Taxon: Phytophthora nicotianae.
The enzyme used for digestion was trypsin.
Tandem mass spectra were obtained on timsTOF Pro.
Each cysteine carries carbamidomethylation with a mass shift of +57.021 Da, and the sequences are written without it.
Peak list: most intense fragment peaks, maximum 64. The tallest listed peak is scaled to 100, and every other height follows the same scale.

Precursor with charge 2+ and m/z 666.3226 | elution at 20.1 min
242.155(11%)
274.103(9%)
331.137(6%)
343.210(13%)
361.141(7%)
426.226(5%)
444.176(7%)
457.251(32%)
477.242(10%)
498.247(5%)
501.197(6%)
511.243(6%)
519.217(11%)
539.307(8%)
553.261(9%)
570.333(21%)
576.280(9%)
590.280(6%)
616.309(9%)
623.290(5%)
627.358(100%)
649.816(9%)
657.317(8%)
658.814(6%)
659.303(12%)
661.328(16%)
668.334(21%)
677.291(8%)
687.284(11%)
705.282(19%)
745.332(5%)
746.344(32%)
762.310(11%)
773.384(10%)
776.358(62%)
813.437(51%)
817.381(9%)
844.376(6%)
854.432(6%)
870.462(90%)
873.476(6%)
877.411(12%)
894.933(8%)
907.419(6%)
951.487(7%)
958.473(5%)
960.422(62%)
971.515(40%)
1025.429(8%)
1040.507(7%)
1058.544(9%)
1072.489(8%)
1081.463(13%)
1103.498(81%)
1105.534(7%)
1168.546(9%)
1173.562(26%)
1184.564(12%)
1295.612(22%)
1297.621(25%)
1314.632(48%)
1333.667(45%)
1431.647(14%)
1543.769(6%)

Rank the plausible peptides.
SADSTGWGINPAR - 99%

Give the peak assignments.
343.210 = y3, 457.251 = y4, 570.333 = y5, 627.358 = y6, 813.437 = y7, 870.462 = y8, 971.515 = y9, 1058.544 = y10, 1173.562 = y11, 274.103 = b3, 361.141 = b4, 705.282 = b7, 762.310 = b8, 477.242 = y9-H2O²⁺, 1040.507 = y10-H2O, 444.176 = b5-H2O, 501.197 = b6-H2O, 687.284 = b7-H2O, 677.291 = a7, 657.317 = prec-H2O²⁺

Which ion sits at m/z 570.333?
m/z 570.333 is assigned as y5, that is, the last 5 residues (INPAR), charge 1+.

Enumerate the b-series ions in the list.
b3, b4, b7 and b8.

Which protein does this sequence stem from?
Leishmanolysin peptidase (AM587_10006331, A0A0W8DXU4), residues 531 to 543 (not unique: other genes encoding it, 3).

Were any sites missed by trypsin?
No, none.